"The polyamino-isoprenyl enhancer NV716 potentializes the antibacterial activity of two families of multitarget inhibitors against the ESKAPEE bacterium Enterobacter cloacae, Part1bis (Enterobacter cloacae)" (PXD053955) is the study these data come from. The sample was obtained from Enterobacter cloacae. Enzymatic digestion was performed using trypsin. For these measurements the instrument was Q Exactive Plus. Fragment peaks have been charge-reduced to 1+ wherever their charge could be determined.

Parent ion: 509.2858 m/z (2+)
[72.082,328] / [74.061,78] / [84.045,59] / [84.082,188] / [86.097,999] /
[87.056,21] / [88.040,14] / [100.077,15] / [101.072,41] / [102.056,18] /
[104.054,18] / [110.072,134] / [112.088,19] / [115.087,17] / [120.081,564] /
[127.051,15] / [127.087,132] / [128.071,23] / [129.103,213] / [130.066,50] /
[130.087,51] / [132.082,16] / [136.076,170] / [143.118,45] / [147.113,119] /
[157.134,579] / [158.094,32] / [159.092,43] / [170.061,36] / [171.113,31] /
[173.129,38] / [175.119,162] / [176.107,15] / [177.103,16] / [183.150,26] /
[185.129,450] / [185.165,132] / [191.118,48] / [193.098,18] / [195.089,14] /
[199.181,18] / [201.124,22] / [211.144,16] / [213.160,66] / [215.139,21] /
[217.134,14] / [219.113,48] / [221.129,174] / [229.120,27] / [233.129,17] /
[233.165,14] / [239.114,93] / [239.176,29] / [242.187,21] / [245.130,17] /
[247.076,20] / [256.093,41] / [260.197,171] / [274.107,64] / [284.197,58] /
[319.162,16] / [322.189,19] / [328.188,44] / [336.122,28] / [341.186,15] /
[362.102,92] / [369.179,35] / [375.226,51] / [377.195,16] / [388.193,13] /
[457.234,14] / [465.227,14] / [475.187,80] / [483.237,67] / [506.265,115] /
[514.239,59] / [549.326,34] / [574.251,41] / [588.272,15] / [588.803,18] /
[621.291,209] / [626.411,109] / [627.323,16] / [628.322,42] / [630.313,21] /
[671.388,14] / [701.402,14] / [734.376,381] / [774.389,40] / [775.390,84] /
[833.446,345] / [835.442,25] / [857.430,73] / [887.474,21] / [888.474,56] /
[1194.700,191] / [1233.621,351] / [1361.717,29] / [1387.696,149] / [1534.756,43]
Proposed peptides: {"ALVLDMDLK": "99%"}
Modified residues: none; Theoretical neutral mass: 1016.5576 Da; Mass error: -0.6 ppm; Intensity explained: 54%; Bond coverage: 7 of 8; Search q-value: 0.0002
Ion assignments: 86.097 is immonium L/I | 157.134 is a2 | 185.129 is b2 | 734.376 is y6 | 833.446 is y7 | 72.082 is immonium V | 129.103 is y1-H2O | 621.291 is y5 | 84.082 is immonium K-NH3 | 260.197 is y2 | 185.165 is int. LV-CO | 147.113 is y1 | 506.265 is y4 | 362.102 is int. DMD | 475.187 is int. LDMD | 213.160 is int. LV | 284.197 is b3 | 130.087 is y1-NH3 | 375.226 is y3 | 328.188 is int. VLD | 229.120 is int. LD | 201.124 is int. LD-CO | 242.187 is y2-H2O | 247.076 is int. DM | 104.054 is immonium M | 88.040 is immonium D